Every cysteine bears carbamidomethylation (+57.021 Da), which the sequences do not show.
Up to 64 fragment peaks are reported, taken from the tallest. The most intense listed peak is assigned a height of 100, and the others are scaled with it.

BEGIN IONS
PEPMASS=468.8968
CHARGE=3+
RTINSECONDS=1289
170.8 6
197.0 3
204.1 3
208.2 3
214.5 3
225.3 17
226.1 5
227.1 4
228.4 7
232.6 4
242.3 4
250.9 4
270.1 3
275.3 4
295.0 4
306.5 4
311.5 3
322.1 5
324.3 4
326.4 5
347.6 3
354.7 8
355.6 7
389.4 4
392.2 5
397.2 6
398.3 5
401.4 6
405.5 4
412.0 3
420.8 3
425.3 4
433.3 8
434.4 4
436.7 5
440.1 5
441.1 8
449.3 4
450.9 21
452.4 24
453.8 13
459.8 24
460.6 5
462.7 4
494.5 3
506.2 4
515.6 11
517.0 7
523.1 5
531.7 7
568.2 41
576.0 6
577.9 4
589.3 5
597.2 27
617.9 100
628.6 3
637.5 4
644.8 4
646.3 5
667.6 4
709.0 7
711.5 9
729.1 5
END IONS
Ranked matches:
1. AVRCMGQETPQK (confidence 80%)
Precursor neutral mass: 1403.669 Da
Ions assigned:
y2	275.3
y8^2	459.8
y10^2	617.9
y8-18^2	450.9

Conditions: Cleavage enzyme: trypsin. Mass spectrometer: LTQ Orbitrap. Fragmentation method: CID. MS2 resolution: low (0.5 m/z tolerance).